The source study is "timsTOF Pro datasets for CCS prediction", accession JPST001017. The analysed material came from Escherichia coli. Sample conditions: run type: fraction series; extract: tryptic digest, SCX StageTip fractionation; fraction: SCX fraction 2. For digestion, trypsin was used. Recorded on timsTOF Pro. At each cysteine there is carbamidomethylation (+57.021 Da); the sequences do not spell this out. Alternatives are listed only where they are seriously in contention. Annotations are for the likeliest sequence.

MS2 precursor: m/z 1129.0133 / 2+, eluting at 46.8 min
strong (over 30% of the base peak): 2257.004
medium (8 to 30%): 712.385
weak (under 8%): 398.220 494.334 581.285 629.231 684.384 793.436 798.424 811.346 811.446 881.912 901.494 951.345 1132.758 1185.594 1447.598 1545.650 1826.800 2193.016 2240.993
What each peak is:
* 1545.650 = y_14
* 1826.800 = y_17 +PAI
* 712.385 = b_7
* 811.446 = b_8 +V
* 1185.594 = b_12
* 581.285 = b_6-H2O
* 793.436 = b_8-H2O
* 684.384 = a_7
* 2257.004 = precursor
Peptide: LTDTPAIVSTDADEM(+15.99)STQM(+15.99)AK - tentative
Neutral mass: 2256.012 Da